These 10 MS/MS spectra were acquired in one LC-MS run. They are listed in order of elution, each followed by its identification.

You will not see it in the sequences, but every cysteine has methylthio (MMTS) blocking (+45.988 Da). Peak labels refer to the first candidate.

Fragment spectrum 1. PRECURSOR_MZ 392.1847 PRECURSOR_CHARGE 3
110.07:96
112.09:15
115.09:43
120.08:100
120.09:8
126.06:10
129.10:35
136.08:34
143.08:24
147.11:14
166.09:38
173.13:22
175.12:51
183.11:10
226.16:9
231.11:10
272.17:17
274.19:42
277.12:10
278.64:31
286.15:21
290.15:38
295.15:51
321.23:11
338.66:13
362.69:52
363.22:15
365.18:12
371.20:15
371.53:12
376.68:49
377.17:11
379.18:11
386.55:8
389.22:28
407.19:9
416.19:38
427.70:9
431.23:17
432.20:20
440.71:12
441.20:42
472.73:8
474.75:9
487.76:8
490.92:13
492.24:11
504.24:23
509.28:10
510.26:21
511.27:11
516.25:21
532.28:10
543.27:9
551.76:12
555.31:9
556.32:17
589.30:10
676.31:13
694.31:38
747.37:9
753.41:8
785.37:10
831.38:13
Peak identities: 110.07 -> imm H | 112.09 -> imm R-NH3 | 120.08 -> imm F | 136.08 -> imm Y | 166.09 -> y1 | 277.12 -> y2-NH3 | 286.15 -> b5-H2O++ | 295.15 -> b5++ | 376.68 -> b6++ | 431.23 -> b3 | 432.20 -> b7-H2O++ | 441.20 -> b7++ | 532.28 -> b4 | 589.30 -> b5
Putative peptide: RHHTGYEQF [very high, 98%]
Chemical formula: C52H71N17O15; Monoisotopic mass: 1173.5316 Da; Mass error: +0.6 ppm; Share of listed intensity explained: 36%; Bonds covered: 6 of 8; Protein: Lysosome-associated membrane glycoprotein 2 (Lamp2, P17046); Location: 403-411

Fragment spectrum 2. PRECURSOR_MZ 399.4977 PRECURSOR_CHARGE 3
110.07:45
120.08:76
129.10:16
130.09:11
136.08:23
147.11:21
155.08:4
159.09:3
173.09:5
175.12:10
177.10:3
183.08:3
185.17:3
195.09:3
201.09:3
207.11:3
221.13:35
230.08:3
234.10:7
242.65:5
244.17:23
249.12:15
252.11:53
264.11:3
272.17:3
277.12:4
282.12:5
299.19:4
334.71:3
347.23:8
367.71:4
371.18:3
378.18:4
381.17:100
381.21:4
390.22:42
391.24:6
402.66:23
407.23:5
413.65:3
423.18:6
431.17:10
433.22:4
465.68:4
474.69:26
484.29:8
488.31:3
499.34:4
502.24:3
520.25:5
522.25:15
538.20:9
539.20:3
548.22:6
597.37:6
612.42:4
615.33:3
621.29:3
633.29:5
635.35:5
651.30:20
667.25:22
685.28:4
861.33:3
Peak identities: 110.07 -> imm H | 120.08 -> imm F | 175.12 -> y1 | 221.13 -> a2 | 249.12 -> b2 | 264.11 -> SGH-H2O internal | 282.12 -> SGH internal | 402.66 -> y6++ | 423.18 -> y3 | 431.17 -> y7++ | 465.68 -> y8-H2O++ | 474.69 -> y8++ | 538.20 -> y4 | 548.22 -> y9++ | 667.25 -> y5 | 861.33 -> y7
Putative peptide: TFSGHEDCVR [very high, 99%]
Chemical formula: C48H73N15O17S2; Monoisotopic mass: 1195.4750 Da; Mass error: -3.1 ppm; Share of listed intensity explained: 38%; Bonds covered: 8 of 9; Protein: Phospholipase A-2-activating protein (Plaa, P54319); Location: 186-195

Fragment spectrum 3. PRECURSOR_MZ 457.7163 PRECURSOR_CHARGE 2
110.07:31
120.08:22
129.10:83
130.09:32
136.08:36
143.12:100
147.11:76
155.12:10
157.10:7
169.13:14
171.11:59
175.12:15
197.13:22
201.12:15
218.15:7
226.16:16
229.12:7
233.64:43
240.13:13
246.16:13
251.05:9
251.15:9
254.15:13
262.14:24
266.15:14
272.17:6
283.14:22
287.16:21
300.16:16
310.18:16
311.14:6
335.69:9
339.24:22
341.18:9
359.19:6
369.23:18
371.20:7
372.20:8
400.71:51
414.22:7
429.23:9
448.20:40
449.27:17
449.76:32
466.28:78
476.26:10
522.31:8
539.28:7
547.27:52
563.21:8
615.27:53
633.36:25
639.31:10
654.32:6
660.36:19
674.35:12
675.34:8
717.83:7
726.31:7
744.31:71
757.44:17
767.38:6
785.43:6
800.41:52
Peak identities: 143.12 -> a2 | 171.11 -> b2 | 175.12 -> y1 | 233.64 -> y4++ | 272.17 -> y2 | 300.16 -> b3 | 369.23 -> y3 | 466.28 -> y4 | 615.27 -> y5 | 726.31 -> y6-H2O | 744.31 -> y6
Putative peptide: AVECPPPR [very high, 99%]
Chemical formula: C38H63N11O11S2; Monoisotopic mass: 913.4150 Da; Mass error: +3.3 ppm; Share of listed intensity explained: 32%; Bonds covered: 6 of 7

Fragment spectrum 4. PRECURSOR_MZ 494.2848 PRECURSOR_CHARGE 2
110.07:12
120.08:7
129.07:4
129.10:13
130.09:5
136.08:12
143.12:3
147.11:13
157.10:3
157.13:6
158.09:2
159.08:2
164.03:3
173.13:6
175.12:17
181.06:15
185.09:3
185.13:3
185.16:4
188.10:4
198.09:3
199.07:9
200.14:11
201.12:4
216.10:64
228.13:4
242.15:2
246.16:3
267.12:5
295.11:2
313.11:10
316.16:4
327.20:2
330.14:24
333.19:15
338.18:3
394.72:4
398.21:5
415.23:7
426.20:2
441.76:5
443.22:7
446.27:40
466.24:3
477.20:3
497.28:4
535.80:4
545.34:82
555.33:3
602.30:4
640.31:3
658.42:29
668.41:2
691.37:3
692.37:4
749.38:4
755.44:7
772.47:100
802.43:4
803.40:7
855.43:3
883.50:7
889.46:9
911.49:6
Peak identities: 158.09 -> y1-NH3 | 159.08 -> SA internal | 173.13 -> LS-CO internal | 175.12 -> y1 | 188.10 -> a2 | 198.09 -> b2-H2O | 199.07 -> b2-NH3 | 200.14 -> NI-CO internal | 201.12 -> LS internal | 216.10 -> b2 | 228.13 -> NI internal | 246.16 -> y2 | 313.11 -> b3-NH3 | 316.16 -> y3-NH3 | 327.20 -> NIV internal | 330.14 -> b3 | 333.19 -> y3 | 415.23 -> a4 | 441.76 -> y8-H2O++ | 443.22 -> b4 | 446.27 -> y4 | 545.34 -> y5 | 658.42 -> y6 | 755.44 -> y7-NH3 | 772.47 -> y7 | 883.50 -> y8-NH3
Putative peptide: SQNIVLSAR [very high, 99%]
Chemical formula: C41H74N14O14; Monoisotopic mass: 986.5509 Da; Mass error: +4.2 ppm; Share of listed intensity explained: 71%; Bonds covered: 7 of 8; Protein: NBAS subunit of NRZ tethering complex (Nbas, F1M0U5); Location: 756-764

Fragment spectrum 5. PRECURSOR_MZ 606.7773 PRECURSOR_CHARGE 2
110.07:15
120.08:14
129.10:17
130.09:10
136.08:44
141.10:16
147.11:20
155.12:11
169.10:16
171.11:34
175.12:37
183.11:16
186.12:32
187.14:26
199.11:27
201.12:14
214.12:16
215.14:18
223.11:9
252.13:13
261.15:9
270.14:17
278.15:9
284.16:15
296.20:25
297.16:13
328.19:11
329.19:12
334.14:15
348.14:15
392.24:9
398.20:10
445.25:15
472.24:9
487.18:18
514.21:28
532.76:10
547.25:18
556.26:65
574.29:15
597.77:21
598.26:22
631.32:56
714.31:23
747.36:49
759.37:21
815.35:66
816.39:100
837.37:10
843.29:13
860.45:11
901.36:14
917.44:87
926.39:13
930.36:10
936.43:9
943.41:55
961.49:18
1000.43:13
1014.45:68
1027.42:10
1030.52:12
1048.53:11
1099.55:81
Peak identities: 136.08 -> imm Y | 171.11 -> a2 | 175.12 -> y1 | 199.11 -> b2 | 252.13 -> b3-H2O | 270.14 -> b3 | 297.16 -> PAQ internal | 398.20 -> b4 | 487.18 -> y3 | 547.25 -> y9-H2O++ | 556.26 -> y9++ | 597.77 -> precursor-H2O++ | 714.31 -> y5 | 815.35 -> y6 | 926.39 -> y7-NH3 | 943.41 -> y7 | 1014.45 -> y8
Putative peptide: TPAQTNIYCR [very high, 99%]
Chemical formula: C50H81N15O16S2; Monoisotopic mass: 1211.5427 Da; Mass error: -2.2 ppm; Share of listed intensity explained: 35%; Bonds covered: 7 of 9; Protein: PML nuclear body scaffold (Pml, F1M589); Location: 217-226

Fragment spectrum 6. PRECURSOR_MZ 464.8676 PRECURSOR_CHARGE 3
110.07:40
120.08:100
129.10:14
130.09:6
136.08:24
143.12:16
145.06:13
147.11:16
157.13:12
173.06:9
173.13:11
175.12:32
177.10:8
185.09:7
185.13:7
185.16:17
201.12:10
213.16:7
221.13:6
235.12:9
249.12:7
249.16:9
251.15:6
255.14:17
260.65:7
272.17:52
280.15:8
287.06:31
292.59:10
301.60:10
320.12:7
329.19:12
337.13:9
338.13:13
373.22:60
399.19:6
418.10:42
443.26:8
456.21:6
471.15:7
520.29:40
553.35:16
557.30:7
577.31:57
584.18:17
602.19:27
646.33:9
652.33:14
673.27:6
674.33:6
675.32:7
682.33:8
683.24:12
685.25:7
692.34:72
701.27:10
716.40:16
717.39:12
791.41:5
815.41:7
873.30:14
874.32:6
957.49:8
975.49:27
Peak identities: 110.07 -> imm H | 120.08 -> imm F | 145.06 -> DG-CO internal | 173.06 -> DG internal | 175.12 -> y1 | 185.09 -> PS internal | 221.13 -> FT-CO internal | 235.12 -> HP internal | 249.12 -> FT internal | 255.14 -> y2-NH3 | 260.65 -> y4++ | 272.17 -> y2 | 280.15 -> y5-H2O++ | 287.06 -> CH internal | 292.59 -> b5-H2O++ | 301.60 -> b5++ | 373.22 -> y3 | 418.10 -> b3 | 456.21 -> PSVDG internal | 471.15 -> CHPS internal | 520.29 -> y4 | 577.31 -> y5 | 584.18 -> b5-H2O | 602.19 -> b5 | 674.33 -> y6-H2O | 692.34 -> y6 | 791.41 -> y7 | 873.30 -> b8 | 957.49 -> y9-H2O | 975.49 -> y9
Putative peptide: MCHPSVDGFTPR [very high, 99%]
Chemical formula: C58H89N17O17S3; Monoisotopic mass: 1391.5784 Da; Mass error: +1.8 ppm; Share of listed intensity explained: 68%; Bonds covered: 8 of 11; Protein: Carbamoyl-phosphate synthase [ammonia], mitochondrial (Cps1, P07756); Location: 815-826

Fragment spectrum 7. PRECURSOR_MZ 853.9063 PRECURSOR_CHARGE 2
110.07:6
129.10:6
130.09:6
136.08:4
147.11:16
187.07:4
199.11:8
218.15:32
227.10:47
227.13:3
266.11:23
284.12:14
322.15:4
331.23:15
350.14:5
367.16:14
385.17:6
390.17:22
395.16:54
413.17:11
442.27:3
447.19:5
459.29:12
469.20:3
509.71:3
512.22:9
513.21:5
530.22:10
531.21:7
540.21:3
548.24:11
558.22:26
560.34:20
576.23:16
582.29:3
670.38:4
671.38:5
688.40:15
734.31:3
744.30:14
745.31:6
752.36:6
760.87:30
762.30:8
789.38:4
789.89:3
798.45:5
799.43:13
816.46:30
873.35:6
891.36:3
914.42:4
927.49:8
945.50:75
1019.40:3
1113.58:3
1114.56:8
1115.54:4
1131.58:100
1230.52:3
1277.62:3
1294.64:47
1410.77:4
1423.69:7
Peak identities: 129.10 -> y1-H2O | 130.09 -> y1-NH3 | 136.08 -> imm Y | 147.11 -> y1 | 187.07 -> b2 | 199.11 -> PE-CO internal | 218.15 -> y2 | 227.10 -> PE internal | 266.11 -> b3-H2O | 284.12 -> b3 | 331.23 -> y3 | 385.17 -> a4 | 390.17 -> PEY internal | 395.16 -> b4-H2O | 413.17 -> b4 | 447.19 -> GPEY internal | 459.29 -> y4 | 548.24 -> a5 | 558.22 -> b5-H2O | 560.34 -> y5 | 576.23 -> b5 | 671.38 -> y6-NH3 | 688.40 -> y6 | 734.31 -> a6 | 744.30 -> b6-H2O | 752.36 -> y12-NH3++ | 760.87 -> y12++ | 762.30 -> b6 | 789.38 -> y13++ | 798.45 -> y7-H2O | 799.43 -> y7-NH3 | 816.46 -> y7 | 873.35 -> b7-H2O | 891.36 -> b7 | 927.49 -> y8-H2O | 945.50 -> y8 | 1019.40 -> b8 | 1113.58 -> y9-H2O | 1131.58 -> y9 | 1230.52 -> b10-H2O | 1277.62 -> y10-NH3 | 1294.64 -> y10 | 1423.69 -> y11
Putative peptide: EGPEYWEQQTQIAK [very high, 99%]
Chemical formula: C76H111N19O26; Monoisotopic mass: 1705.7948 Da; Mass error: +1.9 ppm; Share of listed intensity explained: 87%; Bonds covered: 13 of 13; Protein: A1k (RT1-A1k, Q9QYP9); Location: 55-68

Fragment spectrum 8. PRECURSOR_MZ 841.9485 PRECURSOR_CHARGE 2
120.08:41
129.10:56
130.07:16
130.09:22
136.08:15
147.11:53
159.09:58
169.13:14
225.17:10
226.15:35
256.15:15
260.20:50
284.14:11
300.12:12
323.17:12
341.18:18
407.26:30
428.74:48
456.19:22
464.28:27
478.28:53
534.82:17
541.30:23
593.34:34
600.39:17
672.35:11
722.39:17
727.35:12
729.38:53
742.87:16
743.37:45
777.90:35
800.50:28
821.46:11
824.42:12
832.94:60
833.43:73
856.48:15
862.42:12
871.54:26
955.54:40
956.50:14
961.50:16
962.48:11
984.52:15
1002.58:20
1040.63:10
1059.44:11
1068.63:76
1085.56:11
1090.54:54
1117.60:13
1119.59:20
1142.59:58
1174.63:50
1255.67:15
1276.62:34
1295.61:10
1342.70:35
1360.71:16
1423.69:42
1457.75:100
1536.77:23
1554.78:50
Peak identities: 120.08 -> imm F | 129.10 -> y1-H2O | 130.09 -> y1-NH3 | 136.08 -> imm Y | 147.11 -> y1 | 159.09 -> imm W | 226.15 -> b2 | 260.20 -> y2 | 300.12 -> PDS internal | 323.17 -> b3-H2O | 341.18 -> b3 | 407.26 -> y3 | 541.30 -> b5 | 593.34 -> y4 | 722.39 -> y5 | 777.90 -> y13++ | 821.46 -> y6 | 832.94 -> precursor-H2O++ | 833.43 -> precursor-NH3++ | 862.42 -> b8 | 961.50 -> b9 | 984.52 -> y7 | 1085.56 -> y8 | 1090.54 -> b10 | 1142.59 -> y9 | 1255.67 -> y10 | 1276.62 -> b11 | 1342.70 -> y11 | 1423.69 -> b12 | 1536.77 -> b13 | 1554.78 -> y13
Putative peptide: KPDSLGTYVEWFLK [very high, 99%]
Chemical formula: C81H119N17O22; Monoisotopic mass: 1681.8716 Da; Mass error: +6.5 ppm; Share of listed intensity explained: 54%; Bonds covered: 13 of 13

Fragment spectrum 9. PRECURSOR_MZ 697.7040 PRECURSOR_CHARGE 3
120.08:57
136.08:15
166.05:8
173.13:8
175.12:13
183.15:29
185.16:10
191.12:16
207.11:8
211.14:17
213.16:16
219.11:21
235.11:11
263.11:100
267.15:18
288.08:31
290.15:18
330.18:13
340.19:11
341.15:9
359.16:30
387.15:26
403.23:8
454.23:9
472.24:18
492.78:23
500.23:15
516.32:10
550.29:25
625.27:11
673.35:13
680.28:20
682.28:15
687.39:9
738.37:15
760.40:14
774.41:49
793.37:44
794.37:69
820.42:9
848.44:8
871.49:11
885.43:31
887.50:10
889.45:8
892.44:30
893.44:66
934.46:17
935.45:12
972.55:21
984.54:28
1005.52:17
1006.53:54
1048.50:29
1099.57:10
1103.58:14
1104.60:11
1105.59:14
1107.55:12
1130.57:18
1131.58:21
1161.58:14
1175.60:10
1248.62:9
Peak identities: 120.08 -> imm F | 175.12 -> y1 | 492.78 -> y9++ | 673.35 -> b6 | 687.39 -> y6 | 774.41 -> y7 | 820.42 -> b7 | 887.50 -> y8 | 984.54 -> y9 | 1107.55 -> b10
Putative peptide: VALEM(ox)LFTGEPISAQEALR [high, 90%]
Chemical formula: C92H151N23O30S; Monoisotopic mass: 2090.0718 Da; Mass error: +8.8 ppm; Share of listed intensity explained: 17%; Bonds covered: 7 of 18
Probable second peptide in the scan: FSLYFLAYEDK, 2+, precursor 698.35. Ions: 235.11 -> b2 | 738.37 -> y6 | 885.43 -> y7 | 1048.50 -> y8 | 1161.58 -> y9 | 1248.62 -> y10

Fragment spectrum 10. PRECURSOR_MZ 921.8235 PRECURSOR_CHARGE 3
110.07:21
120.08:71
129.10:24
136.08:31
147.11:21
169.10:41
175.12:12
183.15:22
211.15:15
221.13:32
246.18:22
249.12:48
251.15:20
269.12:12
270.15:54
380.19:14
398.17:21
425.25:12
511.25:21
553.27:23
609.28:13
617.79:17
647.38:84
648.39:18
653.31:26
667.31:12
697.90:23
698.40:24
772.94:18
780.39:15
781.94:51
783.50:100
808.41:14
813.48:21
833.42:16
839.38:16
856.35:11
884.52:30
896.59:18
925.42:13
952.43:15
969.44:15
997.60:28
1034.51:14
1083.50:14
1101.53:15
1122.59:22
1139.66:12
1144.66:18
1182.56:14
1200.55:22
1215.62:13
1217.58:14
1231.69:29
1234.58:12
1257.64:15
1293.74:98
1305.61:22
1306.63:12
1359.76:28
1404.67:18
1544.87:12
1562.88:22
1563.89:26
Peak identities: 110.07 -> imm H | 120.08 -> imm F | 175.12 -> y1 | 251.15 -> b2 | 380.19 -> b3 | 425.25 -> y3 | 553.27 -> b10++ | 609.28 -> b11-NH3++ | 617.79 -> b11++ | 653.31 -> b12++ | 813.48 -> y6 | 833.42 -> b7 | 884.52 -> y7 | 997.60 -> y8 | 1144.66 -> y9 | 1231.69 -> y10 | 1234.58 -> b11 | 1305.61 -> b12 | 1359.76 -> y11 | 1404.67 -> b13
Putative peptide: HLEPENLSNAEAVQSFLAFIQHLR [high, 90%]
Chemical formula: C124H191N35O37; Monoisotopic mass: 2762.4140 Da; Mass error: +12.5 ppm; Share of listed intensity explained: 28%; Bonds covered: 14 of 23; Protein: Microsomal triglyceride transfer protein large subunit (Mttp, D4A1W8); Location: 314-337

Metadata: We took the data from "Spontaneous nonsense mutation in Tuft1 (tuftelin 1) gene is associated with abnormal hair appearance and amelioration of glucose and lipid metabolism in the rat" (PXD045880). The sample was obtained from Rattus norvegicus. Liver powder solubilised in 1% SDS, reduced with TCEP, alkylated with MMTS, SP4 cleanup, Lys-C/trypsin digestion, C18 desalting; 50 cm C18 nanoLC, 120 min gradient, Orbitrap Exploris 480 DDA with FAIMS (-40/-60 V). Sample conditions: strain: BXH6 recombinant inbred; material: liver; genotype: wild type. The sample was digested using trypsin. MS2 spectra: HCD, acquired on Orbitrap Exploris 480.